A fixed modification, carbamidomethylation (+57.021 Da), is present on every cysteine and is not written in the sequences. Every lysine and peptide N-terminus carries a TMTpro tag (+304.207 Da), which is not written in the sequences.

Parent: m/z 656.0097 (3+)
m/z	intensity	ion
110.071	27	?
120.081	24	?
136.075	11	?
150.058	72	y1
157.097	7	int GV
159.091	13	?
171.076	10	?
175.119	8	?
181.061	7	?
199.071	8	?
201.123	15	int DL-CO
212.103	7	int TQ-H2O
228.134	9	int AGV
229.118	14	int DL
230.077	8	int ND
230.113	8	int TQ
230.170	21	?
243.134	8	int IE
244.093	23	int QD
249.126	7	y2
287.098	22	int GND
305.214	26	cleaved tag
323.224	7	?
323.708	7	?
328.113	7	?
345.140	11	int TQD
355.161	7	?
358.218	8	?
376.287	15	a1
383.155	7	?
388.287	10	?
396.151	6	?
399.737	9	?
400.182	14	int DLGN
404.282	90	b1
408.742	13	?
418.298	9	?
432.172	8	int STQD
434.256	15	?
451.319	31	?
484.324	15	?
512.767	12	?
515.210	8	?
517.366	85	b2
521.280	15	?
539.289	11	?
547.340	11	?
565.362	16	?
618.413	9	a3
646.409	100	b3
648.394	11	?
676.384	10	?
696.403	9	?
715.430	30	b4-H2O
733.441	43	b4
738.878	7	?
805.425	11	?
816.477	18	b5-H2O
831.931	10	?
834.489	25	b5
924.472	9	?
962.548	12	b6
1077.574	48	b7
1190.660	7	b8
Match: VIESTQDLGNDLAGVM
Match probability: 0.99
Not ruled out: -
Elemental formula: C77[13C]7H141N19[15N]2O30S
Calculated mass: 1965.0049 Da
Precursor error: +1.2 ppm
Share of listed intensity explained: 64%
Bond coverage: 10 of 15
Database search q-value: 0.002
Taxon: Homo sapiens
Measured neutral mass: 1965.007 Da
Termini: one end was not made by the enzyme

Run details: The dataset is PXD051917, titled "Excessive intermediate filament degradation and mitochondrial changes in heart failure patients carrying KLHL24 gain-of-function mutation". The sample comes from Homo sapiens. Proteins were digested with trypsin. Spectra from Orbitrap Exploris 480, fragmentation method HCD.